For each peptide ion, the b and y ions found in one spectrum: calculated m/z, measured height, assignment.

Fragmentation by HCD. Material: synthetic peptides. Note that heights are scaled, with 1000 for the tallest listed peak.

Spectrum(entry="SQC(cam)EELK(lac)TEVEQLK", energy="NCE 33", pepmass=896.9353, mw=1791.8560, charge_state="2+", ions=[(147.113, 920, "y1"), (216.098, 1000, "b2"), (260.197, 430, "y2"), (517.298, 460, "y4"), (616.366, 403, "y5"), (846.457, 505, "y7"), (1276.573, 788, "b10")])

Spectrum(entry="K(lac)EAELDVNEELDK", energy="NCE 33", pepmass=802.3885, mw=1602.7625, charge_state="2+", ions=[(147.113, 268, "y1"), (262.140, 170, "y2"), (330.166, 789, "b2"), (401.203, 685, "b3"), (481.227, 39, "y8^2"), (504.266, 219, "y4"), (530.246, 158, "b4"), (633.309, 150, "y5"), (747.352, 406, "y6"), (758.357, 72, "b6"), (846.420, 366, "y7"), (961.447, 547, "y8"), (1074.531, 574, "y9"), (1203.574, 371, "y10"), (1274.611, 1000, "y11"), (1403.654, 212, "y12")])

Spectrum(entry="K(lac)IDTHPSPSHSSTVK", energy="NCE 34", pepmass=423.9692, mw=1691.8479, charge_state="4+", ions=[(147.113, 1000, "y1"), (246.181, 164, "y2"), (314.207, 256, "b2"), (329.680, 207, "y6^2"), (347.229, 125, "y3"), (421.722, 514, "y8^2"), (429.234, 179, "b3"), (434.261, 251, "y4"), (465.238, 143, "y9^2"), (513.764, 234, "y10^2"), (521.293, 465, "y5"), (658.352, 232, "y6"), (667.341, 210, "b5"), (745.384, 147, "y7"), (842.437, 196, "y8"), (929.469, 139, "y9"), (1026.521, 128, "y10")])

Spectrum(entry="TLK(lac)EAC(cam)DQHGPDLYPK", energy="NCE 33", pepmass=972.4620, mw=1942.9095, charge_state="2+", ions=[(147.113, 144, "y1"), (215.139, 70, "b2"), (244.166, 1000, "y2"), (407.229, 198, "y3"), (415.255, 213, "b3"), (520.313, 127, "y4"), (544.298, 83, "b4"), (585.283, 49, "y10^2"), (732.393, 109, "y6"), (789.414, 200, "y7"), (926.473, 115, "y8"), (1169.559, 66, "y10"), (1212.531, 88, "b10"), (1729.785, 92, "y14")])

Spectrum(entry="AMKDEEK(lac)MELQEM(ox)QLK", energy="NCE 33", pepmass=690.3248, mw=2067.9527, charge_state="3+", ions=[(147.113, 357, "y1"), (260.197, 268, "y2"), (388.255, 114, "y3"), (396.700, 88, "y6^2"), (446.207, 151, "b4"), (452.708, 355, "b7^2"), (453.242, 96, "y7^2"), (518.228, 109, "b8^2"), (535.291, 322, "y4"), (575.249, 221, "b5"), (664.333, 642, "y5"), (703.321, 172, "b11^2"), (704.292, 286, "b6"), (792.392, 951, "y6"), (904.408, 1000, "b7"), (905.476, 522, "y7"), (1034.519, 529, "y8"), (1035.448, 282, "b8"), (1164.491, 561, "b9"), (1165.559, 125, "y9")])

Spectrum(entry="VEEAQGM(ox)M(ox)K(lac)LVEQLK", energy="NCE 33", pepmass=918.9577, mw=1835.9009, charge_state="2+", ions=[(147.113, 536, "y1"), (229.118, 1000, "b2"), (260.197, 780, "y2"), (358.161, 508, "b3"), (388.255, 150, "y3"), (429.198, 288, "b4"), (517.298, 715, "y4"), (616.366, 749, "y5"), (729.451, 484, "y6"), (929.567, 251, "y7"), (1076.602, 181, "y8"), (1280.659, 355, "y10")])